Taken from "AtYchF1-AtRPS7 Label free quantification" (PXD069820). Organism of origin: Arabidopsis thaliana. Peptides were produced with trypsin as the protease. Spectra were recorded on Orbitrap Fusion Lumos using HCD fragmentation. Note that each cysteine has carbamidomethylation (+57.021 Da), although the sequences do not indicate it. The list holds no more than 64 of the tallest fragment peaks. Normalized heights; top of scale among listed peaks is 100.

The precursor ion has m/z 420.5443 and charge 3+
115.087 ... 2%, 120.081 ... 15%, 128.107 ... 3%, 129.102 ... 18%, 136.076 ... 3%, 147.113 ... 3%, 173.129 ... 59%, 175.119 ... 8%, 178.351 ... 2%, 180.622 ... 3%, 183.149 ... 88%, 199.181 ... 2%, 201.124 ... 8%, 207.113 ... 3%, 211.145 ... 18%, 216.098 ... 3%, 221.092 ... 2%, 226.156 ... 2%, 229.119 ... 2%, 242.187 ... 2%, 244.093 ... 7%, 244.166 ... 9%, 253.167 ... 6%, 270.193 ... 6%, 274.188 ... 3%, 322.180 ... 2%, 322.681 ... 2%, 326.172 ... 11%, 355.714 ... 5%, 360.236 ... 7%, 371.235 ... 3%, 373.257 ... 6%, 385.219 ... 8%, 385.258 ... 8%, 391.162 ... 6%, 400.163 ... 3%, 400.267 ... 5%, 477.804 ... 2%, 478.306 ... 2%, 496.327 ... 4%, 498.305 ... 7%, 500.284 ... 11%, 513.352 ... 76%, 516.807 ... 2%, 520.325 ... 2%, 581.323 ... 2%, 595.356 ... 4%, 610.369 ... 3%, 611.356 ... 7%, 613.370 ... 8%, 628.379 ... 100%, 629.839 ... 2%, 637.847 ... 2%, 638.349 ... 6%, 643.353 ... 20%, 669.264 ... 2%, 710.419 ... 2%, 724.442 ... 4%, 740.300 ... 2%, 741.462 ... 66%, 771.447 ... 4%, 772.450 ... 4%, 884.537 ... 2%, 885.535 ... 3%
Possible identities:
1. DFHPGDAFVVR	90%
Molecular formula: C58H82N16O16
Precursor mass error: +1.3 ppm
Intensity explained: 6%
Backbone bonds with an ion: 6 of 10
Observed mass: 1258.611 Da
Order not fixed by the main ion series: D1-H3, P4-D6
Assigned peaks: 120.081 imm. F; 175.119 y1; 274.188 y2; 373.257 y3; 400.163 b3; 520.325 y4; 669.264 b6; 740.300 b7
Apparently also in the isolation window: SLSINEFLKPADGKR (4+), giving 201.124 b2; 360.236 y3; 643.353 y6; 771.447 y7; 884.537 y8